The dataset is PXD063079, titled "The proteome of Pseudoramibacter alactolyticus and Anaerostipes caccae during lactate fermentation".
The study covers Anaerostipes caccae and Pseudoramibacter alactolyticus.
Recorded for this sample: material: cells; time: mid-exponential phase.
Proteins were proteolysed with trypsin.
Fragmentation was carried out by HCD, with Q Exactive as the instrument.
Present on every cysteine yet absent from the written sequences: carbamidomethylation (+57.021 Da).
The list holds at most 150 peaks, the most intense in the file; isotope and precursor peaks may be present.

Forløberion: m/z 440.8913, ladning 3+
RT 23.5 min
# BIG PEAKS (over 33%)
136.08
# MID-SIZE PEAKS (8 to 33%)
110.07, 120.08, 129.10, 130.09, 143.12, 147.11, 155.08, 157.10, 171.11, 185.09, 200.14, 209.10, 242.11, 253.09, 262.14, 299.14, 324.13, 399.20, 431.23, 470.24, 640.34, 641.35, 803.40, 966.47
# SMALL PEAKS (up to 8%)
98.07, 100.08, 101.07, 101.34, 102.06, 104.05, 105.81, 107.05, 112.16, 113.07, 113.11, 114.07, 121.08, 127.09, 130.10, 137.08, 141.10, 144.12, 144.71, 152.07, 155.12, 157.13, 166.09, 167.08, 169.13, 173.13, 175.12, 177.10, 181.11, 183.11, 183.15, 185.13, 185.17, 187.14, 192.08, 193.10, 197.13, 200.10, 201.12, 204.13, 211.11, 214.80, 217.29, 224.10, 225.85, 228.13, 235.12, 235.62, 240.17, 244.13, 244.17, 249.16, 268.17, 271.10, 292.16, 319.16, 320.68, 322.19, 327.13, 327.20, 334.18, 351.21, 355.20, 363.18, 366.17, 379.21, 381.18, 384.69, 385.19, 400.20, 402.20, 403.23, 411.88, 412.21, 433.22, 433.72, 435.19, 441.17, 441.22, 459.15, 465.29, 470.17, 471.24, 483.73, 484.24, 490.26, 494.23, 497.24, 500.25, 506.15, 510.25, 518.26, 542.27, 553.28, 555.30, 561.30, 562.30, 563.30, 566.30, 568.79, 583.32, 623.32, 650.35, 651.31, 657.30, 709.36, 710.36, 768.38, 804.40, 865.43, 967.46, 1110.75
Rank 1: SPGIYYGIAHDK
Match confidence: 99%
Alternatives: none found
Modified residues: none
Theoretical neutral mass: 1319.6510 Da
Share of listed intensity explained: 71%
Bonds covered: 11 of 11
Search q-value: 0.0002
Species: Anaerostipes caccae
Order taken from the database: none
Annotated peaks: y1 = 147.11; y2 = 262.14; y3 = 399.20; y3++ = 200.10; y4 = 470.24; y4++ = 235.62; y5 = 583.32; y5++ = 292.16; y6 = 640.34; y6++ = 320.68; y7 = 803.40; y7++ = 402.20; y8 = 966.47; y8++ = 483.73; y10++ = 568.79; y11+++ = 411.88; b2 = 185.09; b3 = 242.11; b4 = 355.20; b5 = 518.26; y1-H2O = 129.10; y1-NH3 = 130.09; y2-H2O = 244.13; y3-H2O = 381.18; y5-NH3 = 566.30; y6-NH3 = 623.32; b2-H2O = 167.08; b3-H2O = 224.10; b5-H2O = 500.25; a2 = 157.10; a4 = 327.20; PG-CO internal = 127.09; GI-CO internal = 143.12; PG internal = 155.08; IA-CO internal = 157.13; GI internal = 171.11; AH-CO internal = 181.11; IA internal = 185.13; AH internal = 209.10; HD internal = 253.09; PGI internal = 268.17; YY-CO internal = 299.14; IAH internal = 322.19; AHD internal = 324.13; YY internal = 327.13; GIY internal = 334.18; GIAH internal = 379.21; PGIY internal = 431.23; GIYY internal = 497.24; PGIYYG internal = 651.31; imm. H = 110.07; imm. Y = 136.08; imm. Y isotope = 137.08; GI-CO internal isotope = 144.12; y3 isotope = 400.20; y11+++ isotope = 412.21; y4 isotope = 471.24; y8++ isotope = 484.24; y6 isotope = 641.35